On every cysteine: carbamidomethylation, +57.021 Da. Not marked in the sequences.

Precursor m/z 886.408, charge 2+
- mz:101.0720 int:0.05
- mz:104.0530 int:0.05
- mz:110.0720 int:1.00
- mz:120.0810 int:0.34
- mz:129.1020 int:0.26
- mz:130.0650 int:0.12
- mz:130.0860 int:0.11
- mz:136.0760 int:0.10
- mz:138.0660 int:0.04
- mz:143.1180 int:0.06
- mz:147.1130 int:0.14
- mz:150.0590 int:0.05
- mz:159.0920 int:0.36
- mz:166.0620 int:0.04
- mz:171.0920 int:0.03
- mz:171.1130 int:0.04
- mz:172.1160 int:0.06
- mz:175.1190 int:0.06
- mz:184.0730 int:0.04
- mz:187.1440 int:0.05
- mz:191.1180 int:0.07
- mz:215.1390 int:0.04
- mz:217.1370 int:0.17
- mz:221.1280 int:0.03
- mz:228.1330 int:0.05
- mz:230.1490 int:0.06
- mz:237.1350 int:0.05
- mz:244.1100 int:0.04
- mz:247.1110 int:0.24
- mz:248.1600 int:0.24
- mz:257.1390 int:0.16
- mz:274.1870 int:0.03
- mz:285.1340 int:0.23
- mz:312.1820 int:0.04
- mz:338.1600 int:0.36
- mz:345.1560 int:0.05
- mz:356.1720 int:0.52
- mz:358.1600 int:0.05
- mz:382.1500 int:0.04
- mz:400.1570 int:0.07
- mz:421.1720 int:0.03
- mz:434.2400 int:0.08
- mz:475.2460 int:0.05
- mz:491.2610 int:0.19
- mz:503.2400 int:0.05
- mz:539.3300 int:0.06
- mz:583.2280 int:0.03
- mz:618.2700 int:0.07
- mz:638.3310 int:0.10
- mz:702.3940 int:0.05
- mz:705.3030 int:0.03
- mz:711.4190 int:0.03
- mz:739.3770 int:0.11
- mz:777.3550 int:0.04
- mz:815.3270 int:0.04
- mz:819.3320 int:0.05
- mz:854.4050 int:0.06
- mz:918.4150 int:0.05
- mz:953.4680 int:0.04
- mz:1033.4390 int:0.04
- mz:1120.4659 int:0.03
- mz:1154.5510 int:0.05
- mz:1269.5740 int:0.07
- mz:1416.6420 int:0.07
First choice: AFHFDSNVDTFGWTK
Assignment confidence: 0.99
Mods: none | Precursor neutral mass: 1770.801 Da
Annotated peaks: {"y1": 147.1130, "y2": 248.1600, "y3": 434.2400, "y4": 491.2610, "y5": 638.3310, "y6": 739.3770, "y7": 854.4050, "y8": 953.4680, "y10": 1154.5510, "y11": 1269.5740, "y12": 1416.6420, "y13 2+": 777.3550, "b3": 356.1720, "b4": 503.2400, "b5": 618.2700, "b6": 705.3030, "b8": 918.4150, "b9": 1033.4390, "y1-H2O": 129.1020, "y1-NH3": 130.0860, "y2-H2O": 230.1490, "b3-H2O": 338.1600, "a2": 191.1180, "a4": 475.2460, "GW internal": 244.1100, "FH-CO internal": 257.1390, "FH internal": 285.1340, "GWT internal": 345.1560, "DTFG internal": 421.1720, "H immonium": 110.0720, "F immonium": 120.0810, "W immonium": 159.0920}

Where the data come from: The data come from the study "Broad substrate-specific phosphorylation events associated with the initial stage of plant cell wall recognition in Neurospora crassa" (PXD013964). The origin of the sample is Neurospora crassa. The protease here was trypsin. Spectra from Q Exactive.